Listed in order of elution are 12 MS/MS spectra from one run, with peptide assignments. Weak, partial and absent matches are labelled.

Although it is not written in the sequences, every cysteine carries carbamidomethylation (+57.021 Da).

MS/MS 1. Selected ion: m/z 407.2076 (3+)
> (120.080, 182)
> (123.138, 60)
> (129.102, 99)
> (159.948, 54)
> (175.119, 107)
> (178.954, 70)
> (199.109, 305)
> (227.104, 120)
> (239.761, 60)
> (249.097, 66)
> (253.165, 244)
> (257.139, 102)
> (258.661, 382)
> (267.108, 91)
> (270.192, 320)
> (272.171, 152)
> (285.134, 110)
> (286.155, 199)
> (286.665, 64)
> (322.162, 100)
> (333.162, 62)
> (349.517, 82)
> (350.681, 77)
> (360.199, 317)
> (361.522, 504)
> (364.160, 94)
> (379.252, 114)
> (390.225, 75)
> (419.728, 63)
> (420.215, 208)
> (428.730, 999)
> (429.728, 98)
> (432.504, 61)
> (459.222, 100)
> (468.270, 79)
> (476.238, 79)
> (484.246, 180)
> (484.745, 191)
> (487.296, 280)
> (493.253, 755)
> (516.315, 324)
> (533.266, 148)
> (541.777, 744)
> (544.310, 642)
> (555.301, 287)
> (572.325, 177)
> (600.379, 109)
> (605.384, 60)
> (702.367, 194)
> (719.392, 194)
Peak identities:
ion	m/z
y1 +R	175.119
y2 +P	272.171
y5 +SGR	572.325
y5++	286.665
y6 +F	719.392
y6++	360.199
y7++ +H	428.730
y7+++	286.155
y8++ +E	493.253
y9++ +P	541.777
y9+++	361.522
b3 +HPE	364.160
y4-NH3	468.270
y5-NH3	555.301
y6-NH3	702.367
y7-H2O++	419.728
y7-NH3++	420.215
y8-H2O++	484.246
y9-NH3++	533.266
int PE-CO	199.109
int PE	227.104
int EH-H2O	249.097
int HF-CO	257.139
int EH	267.108
int HF	285.134
immonium F	120.080
y8-H2O++ isotope	484.745
ID: HPEHFSGRPR
Certainty: 99%
Also possible: none found
PTMs: none | Theoretical neutral mass: 1218.6006 Da | Precursor error: +0.3 ppm | Explained intensity: 65% | Bonds covered: 7 of 9 | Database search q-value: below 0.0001 | Protein match: Fibronectin (FN1, P02751) | Location: 1484-1493 | Observed mass: 1218.601 Da | Specificity: one end was not made by the enzyme | Order not shown by the fragments: S6-R8

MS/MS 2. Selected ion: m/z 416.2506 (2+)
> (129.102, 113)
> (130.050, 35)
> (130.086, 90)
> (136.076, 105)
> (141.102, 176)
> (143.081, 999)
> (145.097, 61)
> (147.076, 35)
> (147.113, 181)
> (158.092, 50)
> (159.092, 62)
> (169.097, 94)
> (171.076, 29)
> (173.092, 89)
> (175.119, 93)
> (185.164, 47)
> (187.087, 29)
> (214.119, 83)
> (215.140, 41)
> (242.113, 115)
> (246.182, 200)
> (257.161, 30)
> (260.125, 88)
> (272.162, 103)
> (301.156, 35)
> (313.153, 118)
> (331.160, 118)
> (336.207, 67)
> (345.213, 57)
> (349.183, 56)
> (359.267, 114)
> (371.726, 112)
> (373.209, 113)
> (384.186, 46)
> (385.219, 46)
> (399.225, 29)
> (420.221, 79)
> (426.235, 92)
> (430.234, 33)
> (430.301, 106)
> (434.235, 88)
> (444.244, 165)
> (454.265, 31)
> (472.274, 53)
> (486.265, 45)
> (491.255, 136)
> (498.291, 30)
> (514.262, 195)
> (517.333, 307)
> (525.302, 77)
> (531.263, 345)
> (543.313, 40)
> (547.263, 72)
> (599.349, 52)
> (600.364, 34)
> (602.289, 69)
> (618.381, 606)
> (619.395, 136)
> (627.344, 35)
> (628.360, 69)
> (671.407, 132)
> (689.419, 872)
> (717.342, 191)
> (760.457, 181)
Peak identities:
ion	m/z
y1 +K	147.113
y2 +V	246.182
y3 +L	359.267
y4 +A	430.301
y5 +S	517.333
y6 +T	618.381
y7 +A	689.419
y7++	345.213
y8 +A	760.457
b2 +AA	143.081
b3 +A	214.119
y1-H2O	129.102
y1-NH3	130.086
y7-H2O	671.407
y7-H2O++	336.207
y8-H2O++	371.726
b5-H2O	384.186
int AT-CO	145.097
int AT	173.092
int ATS-H2O	242.113
int ATS	260.125
int SAL	272.162
int AATS	331.160
int TSAL	373.209
ID: AAATSALVK
Certainty: 99%
Also possible: none found
PTMs: none | Theoretical neutral mass: 830.4862 Da | Precursor error: +0.6 ppm | Explained intensity: 61% | Bonds covered: 8 of 8 | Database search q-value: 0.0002 | Observed mass: 830.487 Da | Specificity: one end was not made by the enzyme | Order not shown by the fragments: none

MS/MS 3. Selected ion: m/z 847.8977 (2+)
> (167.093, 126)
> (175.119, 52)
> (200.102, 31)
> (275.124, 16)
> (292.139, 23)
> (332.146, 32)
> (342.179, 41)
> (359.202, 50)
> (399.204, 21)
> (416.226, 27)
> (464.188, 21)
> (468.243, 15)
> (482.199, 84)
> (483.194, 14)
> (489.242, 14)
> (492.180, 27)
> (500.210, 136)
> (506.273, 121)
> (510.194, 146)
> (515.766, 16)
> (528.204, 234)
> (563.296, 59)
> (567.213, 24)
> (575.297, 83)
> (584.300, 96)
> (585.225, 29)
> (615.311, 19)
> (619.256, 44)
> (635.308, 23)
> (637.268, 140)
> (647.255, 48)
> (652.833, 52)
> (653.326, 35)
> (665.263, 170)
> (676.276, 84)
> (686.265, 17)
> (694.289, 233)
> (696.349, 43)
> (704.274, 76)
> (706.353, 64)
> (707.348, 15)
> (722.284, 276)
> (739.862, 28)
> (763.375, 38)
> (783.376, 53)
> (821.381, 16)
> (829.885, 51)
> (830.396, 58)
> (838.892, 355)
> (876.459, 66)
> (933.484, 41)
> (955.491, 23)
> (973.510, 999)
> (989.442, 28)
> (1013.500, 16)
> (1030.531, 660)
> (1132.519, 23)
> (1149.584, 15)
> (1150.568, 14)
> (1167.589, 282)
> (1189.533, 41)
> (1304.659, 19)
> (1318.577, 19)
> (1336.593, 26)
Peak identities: none
ID: none found
Observed mass: 1693.781 Da

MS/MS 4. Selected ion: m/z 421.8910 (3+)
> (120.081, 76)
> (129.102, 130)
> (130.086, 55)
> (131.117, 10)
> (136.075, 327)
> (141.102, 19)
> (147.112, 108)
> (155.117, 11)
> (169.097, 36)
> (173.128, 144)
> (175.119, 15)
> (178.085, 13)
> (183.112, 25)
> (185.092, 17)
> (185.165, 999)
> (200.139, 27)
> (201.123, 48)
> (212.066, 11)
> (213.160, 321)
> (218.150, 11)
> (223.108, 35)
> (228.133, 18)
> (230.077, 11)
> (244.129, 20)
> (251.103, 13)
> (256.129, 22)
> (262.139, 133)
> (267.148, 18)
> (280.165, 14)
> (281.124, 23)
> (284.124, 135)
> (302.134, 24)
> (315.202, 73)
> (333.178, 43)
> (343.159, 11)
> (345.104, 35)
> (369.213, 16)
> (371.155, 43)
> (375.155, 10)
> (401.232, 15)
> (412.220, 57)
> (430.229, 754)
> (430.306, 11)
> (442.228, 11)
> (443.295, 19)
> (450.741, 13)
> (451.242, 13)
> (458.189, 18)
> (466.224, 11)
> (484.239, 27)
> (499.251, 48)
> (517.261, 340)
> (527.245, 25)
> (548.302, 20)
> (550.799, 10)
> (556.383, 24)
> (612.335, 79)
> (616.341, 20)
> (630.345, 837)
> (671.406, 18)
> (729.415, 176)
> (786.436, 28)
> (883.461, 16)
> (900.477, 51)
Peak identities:
ion	m/z
y1 +K	147.112
y2 +A	218.150
y3 +P	315.202
y4 +K	443.295
y5 +L	556.383
y6 +D	671.406
y7 +D	786.436
y8 +N	900.477
y8++	450.741
y10++ +SL	550.799
b2 +YS	251.103
y1-H2O	129.102
y1-NH3	130.086
y2-H2O	200.139
y2-NH3	201.123
y8-NH3	883.461
y8-NH3++	442.228
b8-H2O++	466.224
a2	223.108
immonium Y	136.075
y8++ isotope	451.242
ID: YSLNDDLKPAK
Certainty: 99%
Also possible: none found
PTMs: none | Theoretical neutral mass: 1262.6507 Da | Precursor error: +0.4 ppm | Explained intensity: 18% | Bonds covered: 10 of 10 | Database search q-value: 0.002 | Protein match: Complement C5 (C5, P01031) | Location: 146-156 | Observed mass: 1262.651 Da | Specificity: one end was not made by the enzyme | Order not shown by the fragments: none

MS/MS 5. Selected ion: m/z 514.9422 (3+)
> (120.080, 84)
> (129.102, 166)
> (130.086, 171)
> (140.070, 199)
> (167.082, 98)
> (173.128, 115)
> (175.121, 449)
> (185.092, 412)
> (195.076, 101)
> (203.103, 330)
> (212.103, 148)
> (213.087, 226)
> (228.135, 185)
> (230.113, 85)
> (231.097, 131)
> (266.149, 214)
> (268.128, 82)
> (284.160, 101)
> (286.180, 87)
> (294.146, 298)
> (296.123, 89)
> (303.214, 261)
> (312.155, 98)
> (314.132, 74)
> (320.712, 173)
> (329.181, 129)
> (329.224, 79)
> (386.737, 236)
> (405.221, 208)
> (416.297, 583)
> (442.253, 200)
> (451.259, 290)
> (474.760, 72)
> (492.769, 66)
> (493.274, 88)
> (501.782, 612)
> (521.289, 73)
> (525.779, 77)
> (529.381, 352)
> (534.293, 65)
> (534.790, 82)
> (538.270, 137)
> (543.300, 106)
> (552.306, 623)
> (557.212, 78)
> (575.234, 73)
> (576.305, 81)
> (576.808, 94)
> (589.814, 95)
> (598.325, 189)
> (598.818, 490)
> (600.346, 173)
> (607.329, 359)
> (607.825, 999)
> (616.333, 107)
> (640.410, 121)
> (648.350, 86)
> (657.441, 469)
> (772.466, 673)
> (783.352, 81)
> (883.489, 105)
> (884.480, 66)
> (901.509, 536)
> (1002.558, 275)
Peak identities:
ion	m/z
y1 +R	175.121
y2 +K	303.214
y3 +L	416.297
y4 +I	529.381
y5 +Q	657.441
y5++	329.224
y6 +D	772.466
y6++	386.737
y7 +E	901.509
y7++	451.259
y8 +T	1002.558
y8++	501.782
y9++ +T	552.306
y10++ +Q	616.333
b2 +(-18.01)-ET	213.087
b3 +V	312.155
y5-NH3	640.410
y5-NH3++	320.712
y7-NH3	884.480
y7-H2O++	442.253
y8-NH3++	493.274
y9-H2O++	543.300
y10-H2O++	607.329
y10-NH3++	607.825
b2-H2O	195.076
b3-H2O	294.146
a2	185.092
a3	284.160
int TT	203.103
int QT-H2O	212.103
int VQ	228.135
int QT	230.113
int TE	231.097
int TVQ	329.181
ID: (-18.01)-ETVQTTEDQILKR
Certainty: 70%
Also possible: none found
Observed mass: 1541.805 Da

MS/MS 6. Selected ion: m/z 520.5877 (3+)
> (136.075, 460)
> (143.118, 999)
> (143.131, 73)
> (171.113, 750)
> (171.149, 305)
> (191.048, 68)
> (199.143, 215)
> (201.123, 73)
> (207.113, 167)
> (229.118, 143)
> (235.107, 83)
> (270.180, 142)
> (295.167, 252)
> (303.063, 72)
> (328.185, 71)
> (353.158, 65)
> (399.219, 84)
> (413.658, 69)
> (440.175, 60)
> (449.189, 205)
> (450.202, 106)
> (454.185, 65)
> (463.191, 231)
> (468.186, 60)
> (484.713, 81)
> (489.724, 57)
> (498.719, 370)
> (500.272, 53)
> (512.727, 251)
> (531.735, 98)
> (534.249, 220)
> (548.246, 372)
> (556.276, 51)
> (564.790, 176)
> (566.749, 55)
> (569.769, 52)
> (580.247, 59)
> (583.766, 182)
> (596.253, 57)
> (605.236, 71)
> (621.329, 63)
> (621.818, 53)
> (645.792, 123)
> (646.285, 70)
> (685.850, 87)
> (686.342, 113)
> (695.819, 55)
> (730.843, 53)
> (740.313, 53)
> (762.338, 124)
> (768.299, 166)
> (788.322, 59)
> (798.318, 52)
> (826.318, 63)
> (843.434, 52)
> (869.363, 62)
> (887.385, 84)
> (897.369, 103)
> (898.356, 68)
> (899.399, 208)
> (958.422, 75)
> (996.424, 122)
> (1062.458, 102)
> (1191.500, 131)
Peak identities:
ion	m/z
y2 +YI	295.167
y7	762.338
y8 +H	899.399
y8++	450.202
y9 +Y	1062.458
y9++	531.735
y10 +E	1191.500
y10++	596.253
y11++ +V	645.792
y13++ +AV	730.843
b2 +VA	171.113
b3 +V	270.180
a2	143.118
int VVE	328.185
int GSHA	353.158
immonium Y	136.075
ID: VAVVEYHDGSHAYI
Certainty: 99%
Also possible: none found
PTMs: none | Theoretical neutral mass: 1558.7416 Da | Precursor error: -0.2 ppm | Explained intensity: 41% | Bonds covered: 8 of 13 | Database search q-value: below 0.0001 | Protein match: von Willebrand factor (VWF, P04275) | Location: 1316-1329 | Observed mass: 1558.741 Da | Specificity: one end was not made by the enzyme | Order not shown by the fragments: D8-A12, Y13-I14

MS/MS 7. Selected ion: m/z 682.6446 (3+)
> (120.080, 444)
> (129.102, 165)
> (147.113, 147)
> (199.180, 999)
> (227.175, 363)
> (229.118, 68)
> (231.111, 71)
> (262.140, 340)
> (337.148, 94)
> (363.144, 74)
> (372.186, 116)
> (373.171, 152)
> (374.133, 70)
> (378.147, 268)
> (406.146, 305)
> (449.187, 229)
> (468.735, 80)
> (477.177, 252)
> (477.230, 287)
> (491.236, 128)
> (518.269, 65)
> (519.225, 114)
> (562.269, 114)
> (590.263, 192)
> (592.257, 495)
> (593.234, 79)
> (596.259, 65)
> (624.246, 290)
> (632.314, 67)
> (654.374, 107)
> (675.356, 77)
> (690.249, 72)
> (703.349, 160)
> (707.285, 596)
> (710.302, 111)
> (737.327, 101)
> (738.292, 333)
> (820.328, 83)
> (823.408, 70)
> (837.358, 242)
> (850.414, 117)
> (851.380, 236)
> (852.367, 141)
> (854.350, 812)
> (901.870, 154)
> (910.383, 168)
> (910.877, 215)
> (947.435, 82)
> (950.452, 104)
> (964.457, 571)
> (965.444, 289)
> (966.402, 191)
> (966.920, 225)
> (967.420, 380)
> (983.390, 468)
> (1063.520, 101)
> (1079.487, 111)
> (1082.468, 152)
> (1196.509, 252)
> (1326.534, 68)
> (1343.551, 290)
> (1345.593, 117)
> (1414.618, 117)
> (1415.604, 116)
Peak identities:
ion	m/z
y1 +K	147.113
y2 +D	262.140
y4 +SQ	477.230
y5 +D	592.257
y6 +D	707.285
y7 +F	854.350
y8 +E	983.390
y9 +V	1082.468
y10 +N	1196.509
y11 +F	1343.551
y12 +A	1414.618
y16++	910.383
y17++ +L	966.920
b2 +IL	227.175
b6	632.314
b7 +A	703.349
b8 +F	850.414
b9 +N	964.457
b10 +V	1063.520
y1-H2O	129.102
y3-H2O	372.186
y3-NH3	373.171
y6-NH3	690.249
y11-NH3	1326.534
y16-NH3++	901.870
b9-NH3	947.435
a2	199.180
a7	675.356
int VE	229.118
int N(-17.03)NGH	406.146
immonium F	120.080
y16++ isotope	910.877
y17++ isotope	967.420
ID: ILN(-17.03)NGHAFNVEFDDSQDK
Certainty: 35%
Also possible: ILNN(-17.03)GHAFNVEFDDSQDK, 35%
The site of the modification is ambiguous.
Observed mass: 2044.912 Da

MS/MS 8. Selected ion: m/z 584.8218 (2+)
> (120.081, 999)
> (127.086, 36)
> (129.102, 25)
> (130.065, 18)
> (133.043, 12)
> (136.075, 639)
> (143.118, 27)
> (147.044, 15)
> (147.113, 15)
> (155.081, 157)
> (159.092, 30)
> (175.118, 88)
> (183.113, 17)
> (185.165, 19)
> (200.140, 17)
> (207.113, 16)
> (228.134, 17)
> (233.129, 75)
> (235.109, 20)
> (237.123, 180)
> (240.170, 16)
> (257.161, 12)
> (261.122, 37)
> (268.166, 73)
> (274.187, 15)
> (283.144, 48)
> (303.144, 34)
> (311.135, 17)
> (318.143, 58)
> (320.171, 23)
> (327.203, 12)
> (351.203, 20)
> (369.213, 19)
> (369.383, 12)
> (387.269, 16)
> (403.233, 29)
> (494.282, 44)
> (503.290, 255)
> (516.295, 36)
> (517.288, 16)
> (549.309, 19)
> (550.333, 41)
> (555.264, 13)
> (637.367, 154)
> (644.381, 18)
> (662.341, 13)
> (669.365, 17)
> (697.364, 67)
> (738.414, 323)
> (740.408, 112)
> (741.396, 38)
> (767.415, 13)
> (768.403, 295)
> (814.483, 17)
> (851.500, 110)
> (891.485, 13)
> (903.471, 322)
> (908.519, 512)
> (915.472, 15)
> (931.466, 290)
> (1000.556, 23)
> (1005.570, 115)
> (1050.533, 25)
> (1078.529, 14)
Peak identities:
ion	m/z
y1 +R	175.118
y2 +V	274.187
y3 +L	387.269
y4 +Y	550.333
y5 +S	637.367
y6 +T	738.414
y7 +L	851.500
y8 +G	908.519
y9 +P	1005.570
y9++	503.290
b2 +YP	261.122
b3 +G	318.143
y2-NH3	257.161
y8-NH3	891.485
y9-H2O++	494.282
a2	233.129
int PG-CO	127.086
int PG	155.081
int PGL	268.166
int PGLT	369.213
immonium Y	136.075
ID: YPGLTSYLVR
Certainty: 99%
Also possible: none found
PTMs: none | Theoretical neutral mass: 1167.6288 Da | Precursor error: +0.2 ppm | Explained intensity: 48% | Bonds covered: 9 of 9 | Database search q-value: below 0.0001 | Protein match: Neutrophil gelatinase-associated lipocalin (LCN2, P80188) | Location: 120-129 | Observed mass: 1167.629 Da | Specificity: one end was not made by the enzyme | Order not shown by the fragments: none

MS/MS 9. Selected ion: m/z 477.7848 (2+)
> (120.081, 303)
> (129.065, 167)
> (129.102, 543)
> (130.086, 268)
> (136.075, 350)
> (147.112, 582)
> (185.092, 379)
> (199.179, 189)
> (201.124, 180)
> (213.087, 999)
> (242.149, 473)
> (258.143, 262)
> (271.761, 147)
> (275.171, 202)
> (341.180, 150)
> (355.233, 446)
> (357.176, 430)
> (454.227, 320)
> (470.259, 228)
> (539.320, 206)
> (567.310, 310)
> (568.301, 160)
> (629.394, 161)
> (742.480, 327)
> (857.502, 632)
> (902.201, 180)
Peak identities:
ion	m/z
y1 +K	147.112
y2 +Q	275.171
y5 +QLL	629.394
y6 +I	742.480
y7 +D	857.502
b2 +PD	213.087
b4 +IQ	454.227
b5 +L	567.310
y1-H2O	129.102
y1-NH3	130.086
y2-NH3	258.143
a2	185.092
a5	539.320
int IQ	242.149
int IQL	355.233
int DIQ	357.176
int DIQL	470.259
ID: PDIQLLQK
Certainty: 99%
Also possible: none found
PTMs: none | Theoretical neutral mass: 953.5546 Da | Precursor error: +0.5 ppm | Explained intensity: 79% | Bonds covered: 7 of 7 | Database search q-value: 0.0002 | Protein match: Multimerin-1 (MMRN1, Q13201) | Location: 954-961 | Observed mass: 953.555 Da | Specificity: one end was not made by the enzyme | Order not shown by the fragments: none

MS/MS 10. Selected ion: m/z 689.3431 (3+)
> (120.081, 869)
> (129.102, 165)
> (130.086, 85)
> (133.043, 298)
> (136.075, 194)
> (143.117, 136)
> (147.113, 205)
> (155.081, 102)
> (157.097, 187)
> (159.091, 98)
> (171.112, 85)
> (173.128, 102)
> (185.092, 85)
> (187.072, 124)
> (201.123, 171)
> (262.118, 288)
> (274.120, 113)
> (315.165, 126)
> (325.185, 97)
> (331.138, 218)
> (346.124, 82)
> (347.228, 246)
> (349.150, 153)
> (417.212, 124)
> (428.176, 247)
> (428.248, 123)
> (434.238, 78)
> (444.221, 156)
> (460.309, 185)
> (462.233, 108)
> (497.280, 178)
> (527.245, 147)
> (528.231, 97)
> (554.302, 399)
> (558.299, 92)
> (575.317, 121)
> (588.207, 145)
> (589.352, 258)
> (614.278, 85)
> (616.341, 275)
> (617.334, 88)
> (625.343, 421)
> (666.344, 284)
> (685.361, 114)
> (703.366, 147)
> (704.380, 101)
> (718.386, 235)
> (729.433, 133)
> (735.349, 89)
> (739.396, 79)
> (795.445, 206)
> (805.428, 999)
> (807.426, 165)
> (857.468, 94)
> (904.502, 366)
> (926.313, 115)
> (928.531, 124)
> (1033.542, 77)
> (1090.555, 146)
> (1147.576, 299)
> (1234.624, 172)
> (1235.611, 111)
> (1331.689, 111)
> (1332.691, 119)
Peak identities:
ion	m/z
y1 +K	147.113
y3 +SL	347.228
y4 +L	460.309
y5 +E	589.352
y6 +E	718.386
y7 +S	805.428
y8 +V	904.502
y9 +E	1033.542
y10 +G	1090.555
y11 +G	1147.576
y12 +S	1234.624
y13 +P	1331.689
y13++	666.344
b2 +FN	262.118
b3 +S	349.150
b4 +L	462.233
b5 +L	575.317
b6 +C	735.349
y1-H2O	129.102
y1-NH3	130.086
b3-H2O	331.138
b4-H2O	444.221
b5-NH3	558.299
a4	434.238
int PS-CO	157.097
int SL-CO	173.128
int PS	185.092
int GE	187.072
int SL	201.123
int LC	274.120
int NSL	315.165
int SEE	346.124
int PSGGE	428.176
int NSLL	428.248
int PSGGEV	527.245
immonium F	120.081
immonium C(cam)	133.043
y13 isotope	1332.691
ID: FNSLLCPSGGEVSEELSLK
Certainty: 99%
Also possible: none found
PTMs: only the fixed ones | Theoretical neutral mass: 2065.0038 Da | Precursor error: +1.8 ppm | Explained intensity: 67% | Bonds covered: 16 of 18 | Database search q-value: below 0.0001 | Protein match: Alpha-2-macroglobulin (A2M, P01023) | Location: 916-934 | Observed mass: 2065.007 Da | Specificity: one end was not made by the enzyme | Order not shown by the fragments: F1-N2, S17-L18

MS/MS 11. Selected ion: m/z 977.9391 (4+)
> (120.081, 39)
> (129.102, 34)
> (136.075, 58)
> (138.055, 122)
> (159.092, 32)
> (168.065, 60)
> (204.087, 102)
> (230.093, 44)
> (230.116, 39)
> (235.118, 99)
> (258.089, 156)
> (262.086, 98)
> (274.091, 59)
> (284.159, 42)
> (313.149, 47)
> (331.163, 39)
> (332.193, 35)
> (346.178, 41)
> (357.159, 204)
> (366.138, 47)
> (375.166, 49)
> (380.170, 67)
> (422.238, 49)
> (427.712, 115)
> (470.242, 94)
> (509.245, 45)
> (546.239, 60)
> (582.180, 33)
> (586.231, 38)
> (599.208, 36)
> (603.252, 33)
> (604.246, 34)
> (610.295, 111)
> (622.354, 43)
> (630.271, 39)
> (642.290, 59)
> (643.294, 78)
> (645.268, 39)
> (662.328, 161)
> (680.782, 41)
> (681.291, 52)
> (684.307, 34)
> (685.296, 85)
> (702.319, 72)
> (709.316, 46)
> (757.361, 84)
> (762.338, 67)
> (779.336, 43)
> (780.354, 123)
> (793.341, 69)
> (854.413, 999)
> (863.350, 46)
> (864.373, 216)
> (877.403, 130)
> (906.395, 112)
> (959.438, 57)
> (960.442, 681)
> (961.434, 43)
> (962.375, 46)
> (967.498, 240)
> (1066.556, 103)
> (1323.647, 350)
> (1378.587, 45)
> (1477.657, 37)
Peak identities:
ion	m/z
y3 +NGR	346.178
y4 +Y	509.245
y5 +T	610.295
y6 +F	757.361
y7 +P	854.413
y7++	427.712
y8 +L	967.498
y9 +V	1066.556
y11 +PC	1323.647
y11++	662.328
b2 +TC	262.086
b3 +L	375.166
b5 +GN	546.239
b6 +G	603.252
b7 +V	702.319
b13	1378.587
b14 +V	1477.657
y18-NH3++	961.434
b3-H2O	357.159
b6-NH3	586.231
b7-H2O	684.307
b7-NH3	685.296
int PC-CO	230.093
int PC	258.089
int TQT-H2O	313.149
int TQT	331.163
int PCVL	470.242
immonium F	120.081
immonium Y	136.075
ID: TCLGNGVSCQETAVTQTYGGNSNGEPCVLPFTYNGR
Certainty: 90%
Also possible: none found
PTMs: only the fixed ones | Theoretical neutral mass: 3907.7200 Da | Precursor error: +1.9 ppm | Explained intensity: 55% | Bonds covered: 15 of 35 | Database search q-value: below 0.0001 | Protein match: Fibronectin (FN1, P02751) | Location: 334-369 | Observed mass: 3907.727 Da | Specificity: one end was not made by the enzyme | Order not shown by the fragments: T1-C2, G4-N5, S8-A13, T15-E25, P26-C27, N34-R36

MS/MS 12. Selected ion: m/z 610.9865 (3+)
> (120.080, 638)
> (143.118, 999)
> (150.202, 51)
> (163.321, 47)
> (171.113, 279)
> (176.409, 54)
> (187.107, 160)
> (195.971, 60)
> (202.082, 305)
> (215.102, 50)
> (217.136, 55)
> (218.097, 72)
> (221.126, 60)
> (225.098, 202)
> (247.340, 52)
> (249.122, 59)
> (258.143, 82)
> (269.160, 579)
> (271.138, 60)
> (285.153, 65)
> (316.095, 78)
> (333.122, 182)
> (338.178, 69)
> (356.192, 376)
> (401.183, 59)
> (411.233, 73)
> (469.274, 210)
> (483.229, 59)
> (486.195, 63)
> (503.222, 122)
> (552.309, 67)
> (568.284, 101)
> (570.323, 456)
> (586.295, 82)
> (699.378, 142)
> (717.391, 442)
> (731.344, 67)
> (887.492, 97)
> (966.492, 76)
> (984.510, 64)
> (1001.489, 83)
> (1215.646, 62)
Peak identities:
ion	m/z
y2 +HI	269.160
y3 +S	356.192
y4 +L	469.274
y5 +T	570.323
y6 +F	717.391
y8 +GL	887.492
y11 +DVN	1215.646
b2 +GI	171.113
b3 +S	258.143
b5 +NM	503.222
b7 +LD	731.344
b10 +VNG	1001.489
y3-H2O	338.178
y5-H2O	552.309
y6-H2O	699.378
y9-NH3	984.510
b5-NH3	486.195
a2	143.118
int DV-CO	187.107
int SN	202.082
int DV	215.102
int FT-CO	221.126
int SH	225.098
int FT	249.122
int VNG	271.138
int NGL	285.153
int SNM	333.122
immonium F	120.080
ID: GISNMLDVNGLFTLSHI
Certainty: 99%
Also possible: none found
PTMs: none | Theoretical neutral mass: 1829.9346 Da | Precursor error: +1.7 ppm | Explained intensity: 87% | Bonds covered: 12 of 16 | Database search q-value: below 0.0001 | Protein match: Ras suppressor protein 1 (RSU1, Q15404) | Location: 26-42 | Observed mass: 1829.938 Da | Specificity: one end was not made by the enzyme | Order not shown by the fragments: G1-I2, N4-M5, V8-N9, H16-I17

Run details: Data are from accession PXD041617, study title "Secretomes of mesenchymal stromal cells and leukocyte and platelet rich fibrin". The sample originates from Homo sapiens. Experimental condition: material: L-PRF conditioned medium; extract: conditioned medium, 3 kDa ultrafiltration. Enzyme: trypsin. Tandem mass spectra were obtained on LTQ Orbitrap Elite by means of HCD fragmentation.